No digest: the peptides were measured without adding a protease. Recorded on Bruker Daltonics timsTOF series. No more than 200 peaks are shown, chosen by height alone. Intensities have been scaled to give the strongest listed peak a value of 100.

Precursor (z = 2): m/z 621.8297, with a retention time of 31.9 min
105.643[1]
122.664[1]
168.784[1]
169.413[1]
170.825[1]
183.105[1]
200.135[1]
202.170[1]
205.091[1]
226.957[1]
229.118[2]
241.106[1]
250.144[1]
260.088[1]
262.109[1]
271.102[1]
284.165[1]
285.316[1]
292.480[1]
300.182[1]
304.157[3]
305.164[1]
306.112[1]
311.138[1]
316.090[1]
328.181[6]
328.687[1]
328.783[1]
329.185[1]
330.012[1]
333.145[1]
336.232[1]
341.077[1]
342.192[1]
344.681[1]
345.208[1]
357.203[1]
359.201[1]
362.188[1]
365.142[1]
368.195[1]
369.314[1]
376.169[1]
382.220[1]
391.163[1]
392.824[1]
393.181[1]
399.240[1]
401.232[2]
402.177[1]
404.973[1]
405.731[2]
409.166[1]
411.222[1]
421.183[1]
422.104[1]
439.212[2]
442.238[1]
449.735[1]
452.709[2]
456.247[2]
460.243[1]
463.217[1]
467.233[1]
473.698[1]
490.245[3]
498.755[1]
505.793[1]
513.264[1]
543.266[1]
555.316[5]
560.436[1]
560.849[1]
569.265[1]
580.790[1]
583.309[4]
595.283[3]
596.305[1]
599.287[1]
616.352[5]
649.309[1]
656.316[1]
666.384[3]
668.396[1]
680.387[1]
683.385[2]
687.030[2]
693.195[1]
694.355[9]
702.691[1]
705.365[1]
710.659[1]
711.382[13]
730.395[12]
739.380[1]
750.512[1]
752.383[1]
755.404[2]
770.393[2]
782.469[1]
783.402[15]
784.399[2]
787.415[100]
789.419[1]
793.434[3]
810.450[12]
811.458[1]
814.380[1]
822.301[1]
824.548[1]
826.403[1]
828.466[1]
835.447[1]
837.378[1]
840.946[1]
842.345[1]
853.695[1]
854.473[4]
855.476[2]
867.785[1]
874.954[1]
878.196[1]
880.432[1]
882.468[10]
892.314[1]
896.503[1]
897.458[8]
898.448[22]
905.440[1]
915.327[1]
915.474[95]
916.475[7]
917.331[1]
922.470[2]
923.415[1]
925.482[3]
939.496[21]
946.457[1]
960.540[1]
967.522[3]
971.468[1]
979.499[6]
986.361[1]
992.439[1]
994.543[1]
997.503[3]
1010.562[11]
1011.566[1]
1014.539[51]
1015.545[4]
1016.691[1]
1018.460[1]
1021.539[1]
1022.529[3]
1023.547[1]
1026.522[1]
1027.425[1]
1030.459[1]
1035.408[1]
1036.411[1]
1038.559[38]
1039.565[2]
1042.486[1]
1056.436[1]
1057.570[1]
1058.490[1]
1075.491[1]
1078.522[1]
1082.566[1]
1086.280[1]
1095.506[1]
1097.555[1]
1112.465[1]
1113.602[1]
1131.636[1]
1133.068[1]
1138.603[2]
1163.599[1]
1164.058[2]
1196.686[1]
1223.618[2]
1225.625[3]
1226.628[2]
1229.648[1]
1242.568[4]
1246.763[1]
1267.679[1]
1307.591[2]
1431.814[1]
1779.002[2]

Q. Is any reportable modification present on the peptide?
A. No, there is none to report.

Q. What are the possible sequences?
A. DIVQGNRVGVW, probability 99%

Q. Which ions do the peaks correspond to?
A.
| m/z | ion |
|---|---|
| 787.415 | y7 |
| 915.474 | y8 |
| 1014.539 | y9 |
| 1038.559 | b10 |
| 898.448 | y8-NH3 |
| 939.496 | b9 |
| 783.402 | b7 |
| 730.395 | y6 |
| 1010.562 | a10 |
| 882.468 | b8 |
| 916.475 | y8+i |
| 328.181 | b3 |
| 616.352 | y5 |
| 1015.545 | y9+i |
| 854.473 | a8 |
| 997.503 | y9-NH3 |
| 755.404 | a7 |
| 770.393 | y7-NH3 |
| 922.470 | b9-NH3 |
| 456.247 | b4 |
| 855.476 | a8+i |
| 229.118 | b2 |
| 439.212 | b4-NH3 |
| 1039.565 | b10+i |
| 784.399 | b7+i |
| 1021.539 | b10-NH3 |
| 442.238 | y4-H2O |
| 513.264 | b5 |
| 1011.566 | a10+i |
| 329.185 | b3+i |